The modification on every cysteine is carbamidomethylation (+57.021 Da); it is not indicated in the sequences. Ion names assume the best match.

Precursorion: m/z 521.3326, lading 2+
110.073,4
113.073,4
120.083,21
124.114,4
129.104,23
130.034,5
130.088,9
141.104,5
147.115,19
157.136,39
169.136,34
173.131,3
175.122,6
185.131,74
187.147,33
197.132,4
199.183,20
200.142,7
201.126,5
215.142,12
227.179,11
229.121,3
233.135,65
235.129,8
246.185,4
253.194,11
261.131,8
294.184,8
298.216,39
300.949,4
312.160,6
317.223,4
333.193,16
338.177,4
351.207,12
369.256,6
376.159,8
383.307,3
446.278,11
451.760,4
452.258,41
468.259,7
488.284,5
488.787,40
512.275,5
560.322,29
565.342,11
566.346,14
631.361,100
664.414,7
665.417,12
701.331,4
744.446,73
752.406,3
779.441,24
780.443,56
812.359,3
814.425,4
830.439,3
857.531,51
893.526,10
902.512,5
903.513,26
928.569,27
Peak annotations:
| m/z | ion |
|---|---|
| 175.122 | y1 |
| 333.193 | y3 |
| 446.278 | y4 |
| 560.322 | y5 |
| 631.361 | y6 |
| 744.446 | y7 |
| 857.531 | y8 |
| 928.569 | y9 |
| 185.131 | b2 |
| 298.216 | b3 |
| 157.136 | a2 |
| 199.183 | int LL-CO |
| 227.179 | int LL |
| 369.256 | int ALLA |
Candidate: IALLANIGTR, probability 0.99
PTMs: none
Formula: C46H84N14O13
Calculated monoisotopic mass: 1040.6342 Da
Matched intensity: 45%
Bonds covered: 8 of 9
Species: Carnobacterium divergens
Termini: one end was not made by the enzyme

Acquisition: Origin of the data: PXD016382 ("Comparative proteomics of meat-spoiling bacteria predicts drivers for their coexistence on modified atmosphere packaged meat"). The sample: material: bacterial cells; medium: meat simulation medium; time: exponential growth phase. Proteolysis: trypsin. The measurements used Q Exactive HF-X as the mass spectrometer and HCD for fragmentation.